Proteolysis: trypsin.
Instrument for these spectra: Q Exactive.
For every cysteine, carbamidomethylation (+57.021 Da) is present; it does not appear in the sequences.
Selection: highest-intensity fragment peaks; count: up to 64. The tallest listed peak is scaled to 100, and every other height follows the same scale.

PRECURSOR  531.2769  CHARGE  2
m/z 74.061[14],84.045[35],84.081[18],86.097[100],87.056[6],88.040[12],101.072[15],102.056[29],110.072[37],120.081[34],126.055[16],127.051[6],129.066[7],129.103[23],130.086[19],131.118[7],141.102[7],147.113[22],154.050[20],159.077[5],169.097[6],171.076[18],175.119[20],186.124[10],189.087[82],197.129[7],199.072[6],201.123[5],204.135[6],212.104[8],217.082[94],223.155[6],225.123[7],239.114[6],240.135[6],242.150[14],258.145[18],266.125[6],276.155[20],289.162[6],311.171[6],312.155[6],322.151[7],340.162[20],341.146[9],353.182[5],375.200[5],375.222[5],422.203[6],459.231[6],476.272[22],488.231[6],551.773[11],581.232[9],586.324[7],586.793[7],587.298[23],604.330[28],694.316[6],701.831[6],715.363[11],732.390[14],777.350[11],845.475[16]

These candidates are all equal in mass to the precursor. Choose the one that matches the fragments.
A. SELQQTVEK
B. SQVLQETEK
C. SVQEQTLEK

A; SELQQTVEK. How many b and y ions match? 8 for A, 2 for B and 2 for C.

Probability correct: 99%
Peak identities:
147.113 → y1
276.155 → y2
375.222 → y3
476.272 → y4
604.330 → y5
732.390 → y6
845.475 → y7
217.082 → b2
129.103 → y1-18
130.086 → y1-17
258.145 → y2-18
586.324 → y5-18
715.363 → y6-17
199.072 → b2-18
312.155 → b3-18
189.087 → a2
201.123 → int TV
242.150 → int LQ
74.061 → imm. T
84.045 → imm. E-18
84.081 → imm. K-17
86.097 → imm. L/I
101.072 → imm. Q
102.056 → imm. E